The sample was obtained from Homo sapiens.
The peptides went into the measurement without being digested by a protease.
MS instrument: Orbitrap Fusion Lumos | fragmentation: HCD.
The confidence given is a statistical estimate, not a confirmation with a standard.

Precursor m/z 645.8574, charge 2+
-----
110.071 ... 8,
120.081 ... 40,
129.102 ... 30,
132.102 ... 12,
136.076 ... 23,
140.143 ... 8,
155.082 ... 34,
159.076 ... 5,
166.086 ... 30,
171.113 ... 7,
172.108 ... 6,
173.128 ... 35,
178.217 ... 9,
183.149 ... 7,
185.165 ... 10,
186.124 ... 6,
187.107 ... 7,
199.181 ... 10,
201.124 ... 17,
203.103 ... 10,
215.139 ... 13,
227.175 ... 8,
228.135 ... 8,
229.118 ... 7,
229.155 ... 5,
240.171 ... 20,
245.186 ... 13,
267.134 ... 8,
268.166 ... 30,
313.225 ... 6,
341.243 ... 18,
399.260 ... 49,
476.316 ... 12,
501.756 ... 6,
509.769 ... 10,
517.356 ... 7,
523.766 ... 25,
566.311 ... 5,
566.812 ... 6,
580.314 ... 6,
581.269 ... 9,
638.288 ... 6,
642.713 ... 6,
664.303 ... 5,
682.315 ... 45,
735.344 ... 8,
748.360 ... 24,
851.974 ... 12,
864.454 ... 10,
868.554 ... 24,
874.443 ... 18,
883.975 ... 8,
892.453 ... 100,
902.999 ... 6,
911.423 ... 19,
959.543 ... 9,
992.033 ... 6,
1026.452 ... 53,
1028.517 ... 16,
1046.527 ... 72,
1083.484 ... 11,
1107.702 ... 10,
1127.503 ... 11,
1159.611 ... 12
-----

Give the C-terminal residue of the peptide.
Residue: leucine or isoleucine (L/I).

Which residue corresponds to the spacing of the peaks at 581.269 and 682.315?
Gap of 101.046 observed, consistent with residue mass 101.048 for threonine (T).

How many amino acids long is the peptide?
A total of 12 residues.

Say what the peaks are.
y1 +I 132.102
y2 +I 245.186
y4 +PG 399.260
b2 +SL 201.124
b5 +QDH 581.269
b6 +T 682.315
b8 +PL 892.453
b10 +PG 1046.527
b10(2+) 523.766
b11 +I 1159.611
b11(2+) 580.314
y2-H2O 227.175
b6-H2O 664.303
b8-H2O 874.443
b10-H2O 1028.517
a2 173.128
a8 864.454
internal PG 155.082
internal GI 171.113
internal LPG 268.166
Imm-H 110.071

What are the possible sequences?
SLQDHTPLPGII
Reliability: almost certain, 99%

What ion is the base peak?
Peak at m/z 892.453, assigned b8: the first 8 residues (SLQDHTPL), charge 1+.